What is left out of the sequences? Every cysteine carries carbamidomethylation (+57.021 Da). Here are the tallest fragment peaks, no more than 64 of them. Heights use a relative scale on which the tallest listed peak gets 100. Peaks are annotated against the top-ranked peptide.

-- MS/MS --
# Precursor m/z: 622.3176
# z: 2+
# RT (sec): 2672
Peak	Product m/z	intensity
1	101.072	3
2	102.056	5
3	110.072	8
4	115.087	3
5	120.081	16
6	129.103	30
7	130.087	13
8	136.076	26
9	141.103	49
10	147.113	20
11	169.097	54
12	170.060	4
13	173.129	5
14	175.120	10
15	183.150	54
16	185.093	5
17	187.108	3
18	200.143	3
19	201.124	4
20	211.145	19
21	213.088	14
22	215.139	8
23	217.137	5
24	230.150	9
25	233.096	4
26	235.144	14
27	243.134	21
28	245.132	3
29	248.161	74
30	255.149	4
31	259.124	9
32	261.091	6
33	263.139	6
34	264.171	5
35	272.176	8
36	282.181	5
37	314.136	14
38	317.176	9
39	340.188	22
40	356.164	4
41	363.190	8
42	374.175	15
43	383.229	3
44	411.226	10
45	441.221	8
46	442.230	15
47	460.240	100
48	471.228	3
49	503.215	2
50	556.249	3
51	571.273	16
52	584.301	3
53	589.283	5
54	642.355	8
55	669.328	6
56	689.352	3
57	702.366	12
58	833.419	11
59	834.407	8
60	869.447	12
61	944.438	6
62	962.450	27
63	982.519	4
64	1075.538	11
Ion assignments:
- y1 +K, 147.113
- y2 +T, 248.161
- y3 +D, 363.190
- y4 +P, 460.240
- y5 +E, 589.283
- y6 +L, 702.366
- y8 +EM, 962.450
- y9 +I, 1075.538
- b2 +AP, 169.097
- b3 +I, 282.181
- b4 +E, 411.226
- y1-H2O, 129.103
- y1-NH3, 130.087
- y2-H2O, 230.150
- y4-H2O, 442.230
- y5-H2O, 571.273
- y8-H2O, 944.438
- b3-H2O, 264.171
- a2, 141.103
- a4, 383.229
- int(PI-CO), 183.150
- int(PD-CO), 185.093
- int(PI), 211.145
- int(PD), 213.088
- int(IE-CO), 215.139
- int(ML-CO), 217.137
- int(EM-CO), 233.096
- int(IE), 243.134
- int(ML), 245.132
- int(EM), 261.091
- int(PDT), 314.136
- int(PIE), 340.188
- int(IEM-H2O), 356.164
- int(IEM), 374.175
- int(PIEM), 471.228
- int(EMLE), 503.215
- Imm-E, 102.056
Candidate sequences:
#1 APIEMLEPDTK | 0.99
PTMs: none; Molecular formula: C54H90N12O19S; Precursor mass error: +3.3 ppm; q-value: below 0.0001; Protein: Cyclic nucleotide-binding domain-containing protein (HMPREF9195_01483, A0AA87TEU2); Measured neutral mass: 1242.621 Da; Residues whose order the peaks leave open: A1-P2

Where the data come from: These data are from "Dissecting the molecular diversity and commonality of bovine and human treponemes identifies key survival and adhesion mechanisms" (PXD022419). Conditions of this sample: material: cell pellet. Cleavage enzyme: trypsin. The instrument in this experiment was Q Exactive.